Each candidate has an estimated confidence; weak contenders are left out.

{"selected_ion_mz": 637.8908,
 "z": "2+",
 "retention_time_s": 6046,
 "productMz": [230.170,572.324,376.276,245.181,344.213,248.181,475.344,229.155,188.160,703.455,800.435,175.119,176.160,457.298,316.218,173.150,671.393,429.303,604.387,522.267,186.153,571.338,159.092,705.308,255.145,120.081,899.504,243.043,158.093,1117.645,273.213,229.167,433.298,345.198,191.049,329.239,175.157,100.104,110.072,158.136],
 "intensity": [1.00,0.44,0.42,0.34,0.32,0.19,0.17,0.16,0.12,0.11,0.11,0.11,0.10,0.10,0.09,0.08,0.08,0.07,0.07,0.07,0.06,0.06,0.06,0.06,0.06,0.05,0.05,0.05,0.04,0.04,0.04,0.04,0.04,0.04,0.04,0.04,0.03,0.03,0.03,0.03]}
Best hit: [TMT6plex]-NLDVEVK[TMT6plex]
Est. probability: 99%
PTMs: a TMT 6/10/11-plex tag on the N-terminus and a TMT 6/10/11-plex tag on K7; Formula: C51[13C]8H101N11[15N]2O17; Calculated mass: 1273.7647 Da; Mass error: +1.8 ppm; Intensity explained: 60%; Precursor neutral mass: 1273.767 Da
Peak labels:
230.170  tag ion
316.218  a1
344.213  b1
376.276  y1
429.303  a2
457.298  b2
475.344  y2
572.324  b3
604.387  y3
671.393  b4
703.455  y4
800.435  b5
899.504  b6

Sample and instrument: The sample was digested using trypsin. Run on Q Exactive HF, fragmented with HCD.